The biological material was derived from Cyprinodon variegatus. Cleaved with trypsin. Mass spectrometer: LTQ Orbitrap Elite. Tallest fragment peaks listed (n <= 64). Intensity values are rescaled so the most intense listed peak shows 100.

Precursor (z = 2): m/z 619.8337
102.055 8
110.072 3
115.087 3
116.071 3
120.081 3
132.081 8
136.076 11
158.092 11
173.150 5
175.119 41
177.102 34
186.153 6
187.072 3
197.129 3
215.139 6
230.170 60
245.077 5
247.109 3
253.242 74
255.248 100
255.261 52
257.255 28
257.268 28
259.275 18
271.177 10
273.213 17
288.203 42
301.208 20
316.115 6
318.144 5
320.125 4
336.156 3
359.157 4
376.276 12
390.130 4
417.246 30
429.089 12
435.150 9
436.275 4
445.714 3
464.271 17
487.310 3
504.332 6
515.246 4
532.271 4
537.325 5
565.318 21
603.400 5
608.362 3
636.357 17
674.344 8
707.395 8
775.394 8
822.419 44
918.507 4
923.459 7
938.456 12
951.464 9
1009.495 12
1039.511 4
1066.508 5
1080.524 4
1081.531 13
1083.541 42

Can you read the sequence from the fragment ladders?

The neutral mass of the precursor (m/z 619.8337, 2+) is 1237.653 Da.

From the C-terminus, the y series, with water plus one proton (19.018) as its origin:
y1 175.119: +156.101 = R
y2 288.203: +113.084 = L/I
y3 417.246: +129.043 = E
y4 532.271: +115.025 = D
y6 674.344: +142.073 = tentatively A + A
y7 775.394: +101.050 = T
y8 938.456: +163.062 = Y
Subtract the last y ion from the whole peptide (MH+): 300.20 = A with the terminal +229.16

b series from the N-terminal end, starting value H+ (1.007):
b1 301.208: +300.201 = A with the terminal +229.16
b2 464.271: +163.063 = Y
b3 565.318: +101.047 = T
b4 636.357: +71.039 = A
b5 707.395: +71.038 = A
b6 822.419: +115.024 = D
b7 951.464: +129.045 = E
Interval from the last b ion to the full peptide (MH+ less H2O): 269.19 = a gap that could be L/I + R

matched_peptide = [TMT6plex]-AYTAADEIR; calculated_mass = 1237.651 Da. The steps do not tell L from I, so the letters chosen there are not shown by the ladders.

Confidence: 99%
Assignments:
intact tag	230.170
b6	822.419
y2	288.203
y1	175.119
y3	417.246
b3	565.318
b1	301.208
b4	636.357
a1	273.213
b2	464.271
y8	938.456
y1-NH3	158.092
Imm-Y	136.076
y2-NH3	271.177
b7	951.464
Imm-E	102.055
b5	707.395
y7	775.394
y6	674.344
ADE internal	316.115
a3	537.325
YTA-H2O internal	318.144
TAAD internal	359.157
a2	436.275
y4-NH3	515.246
y4	532.271
a4	608.362
YTA internal	336.156